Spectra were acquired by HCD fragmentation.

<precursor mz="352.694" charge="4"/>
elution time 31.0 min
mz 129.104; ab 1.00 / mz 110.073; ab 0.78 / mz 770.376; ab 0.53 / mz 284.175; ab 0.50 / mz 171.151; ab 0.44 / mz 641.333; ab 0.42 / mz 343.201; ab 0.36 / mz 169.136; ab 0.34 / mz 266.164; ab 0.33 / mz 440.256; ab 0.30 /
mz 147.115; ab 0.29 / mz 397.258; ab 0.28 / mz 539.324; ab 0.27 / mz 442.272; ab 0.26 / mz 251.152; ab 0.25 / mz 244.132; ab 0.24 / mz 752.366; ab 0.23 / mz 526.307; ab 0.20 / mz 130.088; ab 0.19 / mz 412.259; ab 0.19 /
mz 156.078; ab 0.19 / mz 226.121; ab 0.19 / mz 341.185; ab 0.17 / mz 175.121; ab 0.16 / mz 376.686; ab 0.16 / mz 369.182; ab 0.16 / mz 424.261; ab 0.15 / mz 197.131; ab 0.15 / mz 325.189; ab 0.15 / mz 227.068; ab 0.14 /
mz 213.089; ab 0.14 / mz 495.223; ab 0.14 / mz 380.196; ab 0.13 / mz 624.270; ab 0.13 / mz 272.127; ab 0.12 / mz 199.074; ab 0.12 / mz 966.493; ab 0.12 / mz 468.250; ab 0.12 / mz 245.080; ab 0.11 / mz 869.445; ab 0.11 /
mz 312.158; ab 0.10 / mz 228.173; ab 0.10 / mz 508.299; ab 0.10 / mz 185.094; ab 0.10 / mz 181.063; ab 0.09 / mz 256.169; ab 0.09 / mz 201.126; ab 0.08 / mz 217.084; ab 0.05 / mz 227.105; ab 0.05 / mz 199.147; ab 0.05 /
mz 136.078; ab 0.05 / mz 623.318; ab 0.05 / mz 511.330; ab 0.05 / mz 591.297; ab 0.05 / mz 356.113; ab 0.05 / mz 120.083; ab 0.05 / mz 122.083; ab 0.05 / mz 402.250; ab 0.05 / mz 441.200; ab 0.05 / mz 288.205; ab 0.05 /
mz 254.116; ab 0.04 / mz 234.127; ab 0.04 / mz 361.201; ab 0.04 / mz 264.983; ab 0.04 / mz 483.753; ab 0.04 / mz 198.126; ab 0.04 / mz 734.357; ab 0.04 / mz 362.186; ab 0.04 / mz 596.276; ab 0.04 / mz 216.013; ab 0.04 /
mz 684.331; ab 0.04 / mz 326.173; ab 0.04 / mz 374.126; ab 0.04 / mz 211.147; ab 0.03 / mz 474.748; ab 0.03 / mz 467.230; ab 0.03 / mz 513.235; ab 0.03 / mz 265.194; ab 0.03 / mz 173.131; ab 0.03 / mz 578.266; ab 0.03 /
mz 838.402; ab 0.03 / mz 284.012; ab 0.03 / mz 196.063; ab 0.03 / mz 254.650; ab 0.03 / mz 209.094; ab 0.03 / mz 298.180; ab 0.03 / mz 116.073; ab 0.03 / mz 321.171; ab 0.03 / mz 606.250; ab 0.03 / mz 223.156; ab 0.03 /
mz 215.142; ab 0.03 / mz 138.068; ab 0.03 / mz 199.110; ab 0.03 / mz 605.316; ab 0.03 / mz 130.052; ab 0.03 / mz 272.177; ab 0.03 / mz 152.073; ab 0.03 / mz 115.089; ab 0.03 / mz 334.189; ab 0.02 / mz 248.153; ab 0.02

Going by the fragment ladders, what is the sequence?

The neutral mass of the precursor (m/z 352.694, 4+) is 1406.747 Da.

y series, read from the C-terminus, beginning at water plus a proton (19.018):
y1 147.115: +128.097 = K
y2 284.175: +137.060 = H
y3 397.258: +113.083 = L/I
y4 526.307: +129.049 = E
y5 641.333: +115.026 = D
y6 770.376: +129.043 = E
y7 869.445: +99.069 = V
y8 966.493: +97.048 = P
Subtracting the last y ion from MH+: 441.26 = an unread stretch

b ladder, read from the N-terminal end, beginning with a proton (1.007):
b2 199.147: +198.140 = possibly V + V
b4 442.272: +243.125 = a gap that may be D + K, or R + S (this step gives no order)
b5 539.324: +97.052 = P

From these steps alone: [198.140 Da][243.125 Da]PVEDELHK. Mass does not tell L from I, so L stands for either.

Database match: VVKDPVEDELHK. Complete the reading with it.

The gap of 198.140 is VV, calculated 198.137.
The gap of 243.125 is KD, calculated 243.122.
Peptide mass: 1406.741 Da (calculated).

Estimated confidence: 99%
Peaks accounted for:
* 147.115 = y1 +K
* 284.175 = y2 +H
* 397.258 = y3 +L
* 526.307 = y4 +E
* 641.333 = y5 +D
* 321.171 = y5++
* 770.376 = y6 +E
* 869.445 = y7 +V
* 966.493 = y8 +P
* 483.753 = y8++
* 605.316 = y10++ +KD
* 199.147 = b2 +VV
* 442.272 = b4 +KD
* 539.324 = b5 +P
* 129.104 = y1-H2O
* 130.088 = y1-NH3
* 266.164 = y2-H2O
* 508.299 = y4-H2O
* 254.650 = y4-H2O++
* 623.318 = y5-H2O
* 752.366 = y6-H2O
* 376.686 = y6-H2O++
* 474.748 = y8-H2O++
* 424.261 = b4-H2O
* 171.151 = a2
* 511.330 = a5
* 169.136 = int PV-CO
* 185.094 = int DP-CO
* 197.131 = int PV
* 213.089 = int DP
* 217.084 = int ED-CO
* 223.156 = int LH-CO
* 227.068 = int ED-H2O
* 228.173 = int VK
* 244.132 = int KD
* 245.080 = int ED
* 251.152 = int LH
* 312.158 = int DPV
* 326.173 = int PVE
* 341.185 = int KDP
* 343.201 = int VKD
* 356.113 = int EDE-H2O
* 362.186 = int ELH-H2O
* 374.126 = int EDE
* 380.196 = int ELH
* 440.256 = int VKDP
* 441.200 = int DPVE
* 495.223 = int DELH
* 110.073 = H immonium